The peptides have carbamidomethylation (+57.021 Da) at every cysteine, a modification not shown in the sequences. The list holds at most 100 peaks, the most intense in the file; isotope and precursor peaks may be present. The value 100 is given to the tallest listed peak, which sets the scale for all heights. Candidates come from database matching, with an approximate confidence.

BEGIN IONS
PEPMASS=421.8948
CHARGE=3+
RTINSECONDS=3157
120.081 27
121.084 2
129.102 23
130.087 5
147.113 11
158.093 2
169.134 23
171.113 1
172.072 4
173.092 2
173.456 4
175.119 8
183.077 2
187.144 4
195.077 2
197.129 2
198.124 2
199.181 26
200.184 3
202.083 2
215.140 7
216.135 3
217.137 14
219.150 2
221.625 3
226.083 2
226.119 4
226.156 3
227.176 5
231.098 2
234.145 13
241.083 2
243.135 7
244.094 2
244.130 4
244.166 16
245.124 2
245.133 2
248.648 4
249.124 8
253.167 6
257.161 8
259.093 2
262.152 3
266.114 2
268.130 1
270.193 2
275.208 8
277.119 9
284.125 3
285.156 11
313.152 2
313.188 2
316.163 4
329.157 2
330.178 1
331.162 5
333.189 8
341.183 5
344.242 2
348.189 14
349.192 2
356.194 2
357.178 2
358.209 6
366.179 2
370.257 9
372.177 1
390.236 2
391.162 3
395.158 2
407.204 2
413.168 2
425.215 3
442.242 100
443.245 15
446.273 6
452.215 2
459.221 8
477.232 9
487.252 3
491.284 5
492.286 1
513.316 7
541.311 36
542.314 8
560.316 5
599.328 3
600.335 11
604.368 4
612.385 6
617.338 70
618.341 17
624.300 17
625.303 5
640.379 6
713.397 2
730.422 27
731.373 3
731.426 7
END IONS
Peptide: LRGDVVFENSK (0.99)
Formula: C55H90N16O18 | Monoisotopic mass: 1262.6619 Da | Source protein: Glutamate--tRNA ligase (gltX, Q8RDZ8) | Measured neutral mass: 1262.663 Da
Explained peaks:
120.081 imm F
121.084 imm F iso1
129.102 y(1)-H2O
130.087 y(1)-NH3
147.113 y(1)
216.135 y(2)-H2O
221.625 b(4)²⁺
234.145 y(2)
253.167 b(2)-NH3
262.152 b(5)-H2O²⁺
270.193 b(2)
329.157 RGD internal
330.178 y(3)-H2O
331.162 y(3)-NH3
348.189 y(3)
349.192 y(3) iso1
391.162 FEN internal
425.215 b(4)-NH3
442.242 b(4)
443.245 b(4) iso1
459.221 y(4)-H2O
477.232 y(4)
513.316 a(5)
541.311 b(5)
542.314 b(5) iso1
612.385 a(6)
624.300 y(5)
625.303 y(5) iso1
640.379 b(6)
Likely interfering peptide: ILGNIASR (2+, m/z 422.26): y(1) 175.119, b(2) 227.176, y(3) 333.189, y(4) 446.273, y(5) 560.316, y(6) 617.338, y(7) 730.422

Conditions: The sample is from Fusobacterium nucleatum subsp. nucleatum ATCC 23726. Sample conditions: strain: ATCC 23726; material: cells; genome: NZ_CP028109.1. enzyme=trypsin. Instrument = Orbitrap Fusion; fragmentation = HCD.